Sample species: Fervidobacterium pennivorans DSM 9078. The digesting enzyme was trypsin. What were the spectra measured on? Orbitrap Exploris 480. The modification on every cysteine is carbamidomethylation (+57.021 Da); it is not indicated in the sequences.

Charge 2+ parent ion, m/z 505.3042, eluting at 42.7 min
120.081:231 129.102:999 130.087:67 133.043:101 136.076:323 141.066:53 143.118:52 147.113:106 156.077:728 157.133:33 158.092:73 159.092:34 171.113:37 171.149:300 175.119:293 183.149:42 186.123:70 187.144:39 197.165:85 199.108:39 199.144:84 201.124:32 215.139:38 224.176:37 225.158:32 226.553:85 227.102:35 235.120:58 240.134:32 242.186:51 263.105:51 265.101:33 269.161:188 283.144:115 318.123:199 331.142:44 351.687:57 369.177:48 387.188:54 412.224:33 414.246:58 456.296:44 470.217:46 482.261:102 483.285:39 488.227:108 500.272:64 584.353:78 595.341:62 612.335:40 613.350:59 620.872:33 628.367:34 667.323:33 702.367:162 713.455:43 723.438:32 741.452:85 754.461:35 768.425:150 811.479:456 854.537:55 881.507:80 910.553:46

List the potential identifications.
#1 KLGVETIIH	99%

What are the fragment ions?
- y1+, 156.077
- b2-H2O+, 224.176
- b2-NH3+, 225.158
- b2+, 242.186
- y2+, 269.161
- int. GVET, 387.188
- y5+, 612.335
- b6+, 628.367
- a7+, 713.455
- b7-H2O+, 723.438
- b7+, 741.452
- y7+, 768.425
- b8+, 854.537
- y8+, 881.507

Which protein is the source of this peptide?
DUF3798 domain-containing protein (Ferpe_1690, H9UE05), residues 147 to 155.

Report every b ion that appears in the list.
b2, b6, b7 and b8.

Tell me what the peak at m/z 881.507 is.
The identity of the m/z 881.507 peak is y8+: the last 8 residues (LGVETIIH), charge 1+.